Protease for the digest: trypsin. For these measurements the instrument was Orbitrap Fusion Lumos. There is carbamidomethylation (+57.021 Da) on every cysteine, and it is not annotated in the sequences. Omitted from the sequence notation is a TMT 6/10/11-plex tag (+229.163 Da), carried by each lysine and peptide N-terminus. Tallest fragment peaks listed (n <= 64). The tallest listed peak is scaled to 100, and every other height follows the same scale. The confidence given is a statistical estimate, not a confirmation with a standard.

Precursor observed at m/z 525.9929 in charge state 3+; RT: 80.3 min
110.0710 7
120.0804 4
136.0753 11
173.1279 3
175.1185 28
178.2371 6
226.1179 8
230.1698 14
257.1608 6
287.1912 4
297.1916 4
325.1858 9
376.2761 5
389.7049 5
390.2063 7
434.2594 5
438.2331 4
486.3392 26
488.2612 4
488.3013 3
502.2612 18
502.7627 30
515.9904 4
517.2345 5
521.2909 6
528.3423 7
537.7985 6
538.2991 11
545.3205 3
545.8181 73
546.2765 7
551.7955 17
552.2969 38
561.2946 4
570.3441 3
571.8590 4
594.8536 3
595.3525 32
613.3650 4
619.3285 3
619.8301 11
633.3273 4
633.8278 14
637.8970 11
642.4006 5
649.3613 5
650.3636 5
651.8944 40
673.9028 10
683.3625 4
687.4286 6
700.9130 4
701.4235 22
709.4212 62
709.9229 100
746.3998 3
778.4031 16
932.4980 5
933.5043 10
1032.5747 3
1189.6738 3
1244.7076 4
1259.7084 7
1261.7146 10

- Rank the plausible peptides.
  GFSPKDVLVR
Assignment confidence: 0.99
Not ruled out: n/a

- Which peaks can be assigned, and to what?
  120.08: F immonium
175.12: y1
230.17: cleaved tag
257.16: y2-NH3
287.19: b1
434.26: b2
486.34: y4
488.30: b5 2+
521.29: b3
528.34: y7 2+
545.82: b6 2+
570.34: int. PKD
571.86: y8 2+
595.35: b7 2+
651.89: b8 2+
701.42: b9 2+